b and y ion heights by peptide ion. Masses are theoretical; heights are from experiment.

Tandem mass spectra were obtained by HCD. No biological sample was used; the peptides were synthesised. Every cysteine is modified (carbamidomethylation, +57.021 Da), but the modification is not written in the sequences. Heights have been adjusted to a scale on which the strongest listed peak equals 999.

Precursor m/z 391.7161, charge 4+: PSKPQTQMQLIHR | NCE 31
156.593 109 y2^2
157.097 68 b3^2
175.119 480 y1
185.092 67 b2
213.135 67 y3^2
269.677 28 y4^2
312.178 999 y2
313.187 209 b3
320.177 34 b6^2
384.206 349 b7^2
399.226 30 y6^2
425.262 833 y3
449.726 160 b8^2
513.755 103 b9^2
538.346 465 y4
626.335 184 y10^2
626.840 105 b11^2
666.405 142 y5
767.405 70 b7
797.445 50 y6
898.445 60 b8
1026.551 74 y8

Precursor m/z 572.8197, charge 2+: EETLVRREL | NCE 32
132.102 79 y1
259.092 436 b2
360.140 193 b3
393.253 115 y6^2
417.246 258 y3
442.751 354 b7^2
443.777 959 y7^2
507.272 999 b8^2
508.298 783 y8^2
728.394 130 b6

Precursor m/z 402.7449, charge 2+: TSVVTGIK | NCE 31
147.113 241 y1
189.087 354 b2
260.197 76 y2
288.155 24 b3
308.705 9 y6^2
317.218 255 y3
387.224 17 b4
418.266 509 y4
517.334 999 y5
616.403 494 y6
703.435 391 y7

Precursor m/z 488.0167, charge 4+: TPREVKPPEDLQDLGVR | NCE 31
175.119 203 y1
199.108 16 b2
222.650 39 y4^2
274.187 58 y2
280.164 6 y5^2
331.209 999 y3
344.193 12 y6^2
345.526 10 b9^3
355.209 9 b3
356.211 19 b6^2
383.868 60 b10^3
404.737 43 b7^2
421.563 5 b11^3
444.293 344 y4
453.264 18 b8^2
484.251 24 b4
502.591 6 b13^3
517.785 241 b9^2
532.286 7 y14^3
540.286 7 b14^3
559.320 580 y5
575.299 978 b10^2
583.320 103 b5
584.320 33 y15^3
631.841 485 b11^2
687.378 118 y6
695.870 90 b12^2
711.415 164 b6
753.383 552 b13^2
808.468 13 b7

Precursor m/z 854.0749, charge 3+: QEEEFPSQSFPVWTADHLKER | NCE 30
175.119 86 y1
258.108 240 b2
304.162 61 y2
341.703 91 y5^2
387.151 72 b3
516.194 86 b4
578.299 86 y9^2
676.359 395 y11^2
682.399 562 y5
749.894 189 y12^2
797.426 178 y6
868.464 226 y7
900.955 185 y15^2
949.481 904 y16^2
969.511 396 y8
1023.016 243 y17^2
1087.537 54 y18^2
1155.591 413 y9
1351.712 999 y11
1498.780 51 y12

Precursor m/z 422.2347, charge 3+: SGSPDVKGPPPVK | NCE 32
145.061 577 b2
147.113 368 y1
220.647 5 y4^2
232.093 162 b3
246.181 55 y2
269.173 50 y5^2
329.146 7 b4
343.234 235 y3
361.732 184 y7^2
364.682 21 b8^2
411.266 183 y8^2
413.209 29 b9^2
440.287 488 y4
444.173 25 b5
461.735 9 b10^2
468.779 127 y9^2
517.306 642 y10^2
537.340 310 y5
543.241 10 b6
560.822 143 y11^2
589.332 115 y12^2
594.361 999 y6
722.456 322 y7
728.357 13 b8
821.524 149 y8
936.551 134 y9
1033.604 43 y10

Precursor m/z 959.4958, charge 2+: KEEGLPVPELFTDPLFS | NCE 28
253.118 245 y2
463.255 471 y4
557.293 398 b5
578.282 75 y5
679.330 52 y6
728.372 161 b13^2
753.414 999 b7
776.898 253 b14^2
833.440 231 b15^2
906.975 300 b16^2
939.482 69 y8
979.509 112 b9
1092.594 149 b10
1165.578 386 y10
1239.662 121 b11
1264.646 55 y11
1455.737 210 b13

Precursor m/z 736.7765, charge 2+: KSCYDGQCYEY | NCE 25
182.081 754 y1
216.134 41 b2
311.124 289 y2
376.165 91 b3
420.171 142 b7^2
474.187 173 y3
500.187 507 b8^2
539.228 184 b4
581.718 225 b9^2
634.218 170 y4
646.240 456 b10^2
654.255 325 b5
711.277 95 b6
762.276 15 y5
819.298 19 y6
839.335 722 b7
934.325 26 y7
999.366 999 b8
1097.388 20 y8
1162.429 760 b9
1291.472 459 b10